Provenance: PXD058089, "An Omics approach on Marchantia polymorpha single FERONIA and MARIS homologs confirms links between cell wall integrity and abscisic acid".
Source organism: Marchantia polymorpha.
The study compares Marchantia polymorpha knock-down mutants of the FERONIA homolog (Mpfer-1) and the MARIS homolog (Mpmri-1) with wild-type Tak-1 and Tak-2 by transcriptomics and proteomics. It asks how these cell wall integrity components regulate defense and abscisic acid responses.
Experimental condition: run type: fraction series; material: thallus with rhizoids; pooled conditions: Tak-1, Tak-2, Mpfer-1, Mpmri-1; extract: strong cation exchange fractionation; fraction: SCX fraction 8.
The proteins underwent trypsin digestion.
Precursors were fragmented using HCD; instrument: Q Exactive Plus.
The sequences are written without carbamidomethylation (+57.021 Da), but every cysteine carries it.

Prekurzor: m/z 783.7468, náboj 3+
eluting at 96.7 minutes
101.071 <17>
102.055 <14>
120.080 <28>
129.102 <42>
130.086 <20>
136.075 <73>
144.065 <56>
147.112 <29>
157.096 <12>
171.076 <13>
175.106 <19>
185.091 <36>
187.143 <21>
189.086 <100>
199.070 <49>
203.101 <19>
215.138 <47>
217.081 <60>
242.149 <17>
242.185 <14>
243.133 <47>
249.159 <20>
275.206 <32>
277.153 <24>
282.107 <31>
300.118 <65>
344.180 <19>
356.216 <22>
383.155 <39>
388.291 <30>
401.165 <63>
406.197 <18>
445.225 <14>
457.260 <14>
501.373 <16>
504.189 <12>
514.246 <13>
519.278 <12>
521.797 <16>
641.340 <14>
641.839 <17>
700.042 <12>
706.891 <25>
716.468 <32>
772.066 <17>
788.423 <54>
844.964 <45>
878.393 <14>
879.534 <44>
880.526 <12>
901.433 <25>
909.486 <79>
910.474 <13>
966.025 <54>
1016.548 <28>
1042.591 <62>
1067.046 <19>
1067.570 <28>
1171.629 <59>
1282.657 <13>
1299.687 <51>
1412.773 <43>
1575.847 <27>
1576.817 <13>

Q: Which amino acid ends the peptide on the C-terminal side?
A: Lysine [K].

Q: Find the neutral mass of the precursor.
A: 2348.219 Da; that is (m/z − 1.00728) times 3.

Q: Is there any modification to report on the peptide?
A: The answer is no.

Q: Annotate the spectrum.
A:
- y(1) +K, 147.112
- y(2) +K, 275.206
- y(3) +L, 388.291
- y(4) +I, 501.373
- y(6) +SQ, 716.468
- y(7) +Y, 879.534
- y(8) +Y, 1042.591
- y(8)²⁺, 521.797
- y(9) +E, 1171.629
- y(10) +Q, 1299.687
- y(11) +L, 1412.773
- y(11)²⁺, 706.891
- y(12) +Y, 1575.847
- y(12)²⁺, 788.423
- y(13)²⁺ +L, 844.964
- y(14)²⁺ +E, 909.486
- y(15)²⁺ +L, 966.025
- y(16)²⁺ +T, 1016.548
- b(2) +DT, 217.081
- y(1)-H2O, 129.102
- y(1)-NH3, 130.086
- y(10)-NH3, 1282.657
- y(10)-H2O²⁺, 641.340
- y(10)-NH3²⁺, 641.839
- b(2)-H2O, 199.070
- b(3)-H2O, 300.118
- b(4)-H2O, 401.165
- b(5)-H2O, 514.246
- a(2), 189.086
- internal-TT-CO, 175.106
- internal-TT-H2O, 185.091
- internal-TL-CO, 187.143
- internal-TT, 203.101
- internal-TL, 215.138
- internal-LQ, 242.149
- internal-LK, 242.185
- internal-LE, 243.133
- internal-LY-CO, 249.159
- internal-LY, 277.153
- internal-TLE, 344.180
- internal-LEL, 356.216
- internal-ELY, 406.197
- internal-TTLE, 445.225
- internal-TLEL, 457.260
- internal-LELY, 519.278
- Q immonium, 101.071
- E immonium, 102.055
- Y immonium, 136.075

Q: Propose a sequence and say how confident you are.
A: DTTTLELYLQEYYSQILKK - confident

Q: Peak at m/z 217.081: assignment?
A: m/z 217.081 corresponds to b(2), i.e. the first 2 residues (DT), charge 1+.